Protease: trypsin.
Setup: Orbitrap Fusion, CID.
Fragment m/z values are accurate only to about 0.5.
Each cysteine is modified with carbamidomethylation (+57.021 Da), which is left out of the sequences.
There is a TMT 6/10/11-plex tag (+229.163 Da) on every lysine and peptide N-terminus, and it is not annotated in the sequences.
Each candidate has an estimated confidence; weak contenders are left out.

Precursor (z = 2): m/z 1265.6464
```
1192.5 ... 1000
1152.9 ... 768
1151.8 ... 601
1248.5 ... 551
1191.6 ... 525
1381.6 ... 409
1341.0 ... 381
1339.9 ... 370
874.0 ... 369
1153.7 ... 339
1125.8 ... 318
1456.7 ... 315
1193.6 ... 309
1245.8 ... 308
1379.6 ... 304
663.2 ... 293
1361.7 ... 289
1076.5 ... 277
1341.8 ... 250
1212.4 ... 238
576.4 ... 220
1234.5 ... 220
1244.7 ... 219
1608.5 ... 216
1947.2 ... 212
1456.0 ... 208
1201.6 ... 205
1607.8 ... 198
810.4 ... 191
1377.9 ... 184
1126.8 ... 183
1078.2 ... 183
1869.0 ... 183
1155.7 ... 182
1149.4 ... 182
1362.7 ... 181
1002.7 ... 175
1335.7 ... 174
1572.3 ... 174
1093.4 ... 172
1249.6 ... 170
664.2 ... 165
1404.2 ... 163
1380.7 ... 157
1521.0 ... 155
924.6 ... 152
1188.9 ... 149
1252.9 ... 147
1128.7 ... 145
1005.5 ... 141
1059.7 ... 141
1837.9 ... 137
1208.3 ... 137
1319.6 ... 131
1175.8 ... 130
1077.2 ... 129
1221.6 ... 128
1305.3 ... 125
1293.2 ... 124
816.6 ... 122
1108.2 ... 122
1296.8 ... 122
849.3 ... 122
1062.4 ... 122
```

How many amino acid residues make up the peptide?
A total of 18 residues.

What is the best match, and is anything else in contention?
LLECESDDSTPMLFSSLK
ID confidence: firm, 99%

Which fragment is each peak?
576.4: y3; 810.4: y5; 1151.8: y8; 1252.9: y9; 1339.9: y10; 1076.5: b7; 1191.6: b8; 1379.6: b10; 1607.8: b12; 1361.7: b10-H2O; 1341.0: y10 M+1; 1362.7: b10-H2O M+1; 1380.7: b10 M+1

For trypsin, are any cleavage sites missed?
No.

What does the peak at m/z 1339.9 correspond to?
m/z 1339.9 is labelled y10, which refers to the last 10 residues (STPMLFSSLK), charge 1+.

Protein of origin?
Transmembrane 9 superfamily member (PAPYR_7008, A0ABQ8UI02), residues 97 to 114.

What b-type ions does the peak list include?
b7, b8, b10 and b12.